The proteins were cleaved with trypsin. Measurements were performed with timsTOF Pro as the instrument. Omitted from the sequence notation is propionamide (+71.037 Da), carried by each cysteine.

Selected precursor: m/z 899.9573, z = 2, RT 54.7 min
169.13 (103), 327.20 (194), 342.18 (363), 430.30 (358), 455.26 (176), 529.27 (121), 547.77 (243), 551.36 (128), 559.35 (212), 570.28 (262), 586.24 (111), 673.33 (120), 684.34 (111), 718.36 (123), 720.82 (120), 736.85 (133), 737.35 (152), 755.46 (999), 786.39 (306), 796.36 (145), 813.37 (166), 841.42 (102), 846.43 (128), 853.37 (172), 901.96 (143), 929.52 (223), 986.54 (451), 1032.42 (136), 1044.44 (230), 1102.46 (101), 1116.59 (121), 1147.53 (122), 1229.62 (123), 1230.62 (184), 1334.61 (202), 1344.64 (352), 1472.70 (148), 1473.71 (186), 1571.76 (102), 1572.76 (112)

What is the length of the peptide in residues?
Residue count: 16.

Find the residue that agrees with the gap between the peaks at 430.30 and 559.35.
A residue mass of 129.04, that of glutamate (E), matches the observed gap of 129.05.

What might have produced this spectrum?
1. VQVQDNEGCPVEALVK, confident

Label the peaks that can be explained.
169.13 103 n/a
327.20 194 b3
342.18 363 n/a
430.30 358 y4
455.26 176 b4
529.27 121 n/a
547.77 243 n/a
551.36 128 n/a
559.35 212 y5
570.28 262 b5
586.24 111 n/a
673.33 120 n/a
684.34 111 b6
718.36 123 n/a
720.82 120 n/a
736.85 133 y13++
737.35 152 y13++ isotope
755.46 999 y7
786.39 306 y14++
796.36 145 b7-NH3
813.37 166 b7
841.42 102 y15-H2O++
846.43 128 n/a
853.37 172 b8-NH3
901.96 143 n/a
929.52 223 y8
986.54 451 y9
1032.42 136 n/a
1044.44 230 b9
1102.46 101 n/a
1116.59 121 n/a
1147.53 122 n/a
1229.62 123 y11
1230.62 184 y11 isotope
1334.61 202 n/a
1344.64 352 y12
1472.70 148 y13
1473.71 186 y13 isotope
1571.76 102 y14
1572.76 112 y14 isotope

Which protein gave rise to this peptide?
Filamin-A (FLNA, P21333), residues 709 to 724.